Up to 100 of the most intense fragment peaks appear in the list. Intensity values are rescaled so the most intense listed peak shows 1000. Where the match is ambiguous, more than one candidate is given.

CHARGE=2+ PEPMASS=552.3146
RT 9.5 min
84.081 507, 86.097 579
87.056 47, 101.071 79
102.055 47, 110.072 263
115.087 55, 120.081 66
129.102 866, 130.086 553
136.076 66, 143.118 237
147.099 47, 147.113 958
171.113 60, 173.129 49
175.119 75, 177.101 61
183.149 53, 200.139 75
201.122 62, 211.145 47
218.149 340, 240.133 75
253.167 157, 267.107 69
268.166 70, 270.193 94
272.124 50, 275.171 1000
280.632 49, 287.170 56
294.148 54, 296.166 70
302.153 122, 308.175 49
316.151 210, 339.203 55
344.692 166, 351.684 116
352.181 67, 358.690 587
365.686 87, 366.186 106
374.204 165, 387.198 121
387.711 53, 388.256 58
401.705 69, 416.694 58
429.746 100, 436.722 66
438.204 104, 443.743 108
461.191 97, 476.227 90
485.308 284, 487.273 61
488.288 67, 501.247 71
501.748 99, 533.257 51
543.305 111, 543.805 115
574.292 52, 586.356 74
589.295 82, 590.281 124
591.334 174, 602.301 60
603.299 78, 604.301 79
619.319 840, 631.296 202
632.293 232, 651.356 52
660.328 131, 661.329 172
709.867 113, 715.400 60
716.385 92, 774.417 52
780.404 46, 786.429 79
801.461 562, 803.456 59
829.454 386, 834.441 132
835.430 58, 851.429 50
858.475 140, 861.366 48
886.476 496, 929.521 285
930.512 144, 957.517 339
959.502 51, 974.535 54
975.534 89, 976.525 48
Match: IREGYPIGAK
ID confidence: firm
Calculated monoisotopic mass: 1102.6135 Da
Precursor error: +1.0 ppm
Intensity explained: 63%
Residues whose order the peaks leave open: I1-R2, E3-Y5
Matched peaks:
84.08,immonium K-NH3
86.10,immonium L/I
102.06,immonium E
129.10,y1-H2O
130.09,y1-NH3
136.08,immonium Y
143.12,int IG-CO
147.11,y1
171.11,int IG
183.15,int PI-CO
200.14,y2-H2O
201.12,y2-NH3
211.15,int PI
218.15,y2
253.17,b2-NH3
268.17,int PIG
270.19,b2
275.17,y3
339.20,int PIGA
358.69,b6^2
388.26,y4
443.74,b8^2
485.31,y5
543.31,prec-H2O^2
543.81,prec-NH3^2
619.32,b5
801.46,a7
829.45,b7
834.44,y8
886.48,b8
929.52,a9
957.52,b9

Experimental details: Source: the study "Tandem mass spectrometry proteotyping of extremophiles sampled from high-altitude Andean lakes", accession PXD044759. Environmental isolates cultivated from high-altitude Andean lakes were identified by tandem mass spectrometry proteotyping and compared with 16S rRNA gene sequencing. This dataset holds the shotgun proteome of isolate SS13, a potential new genus related to Chromatiaceae/Alteromonadaceae, searched against a Rheinheimera pan-proteome and its own genome-derived database. Sample conditions: organism: unclassified Chromatiaceae bacterium; strain: isolate SS13; material: cells. Peptides were produced with trypsin as the protease. The mass spectrometer used for acquisition was Q Exactive HF.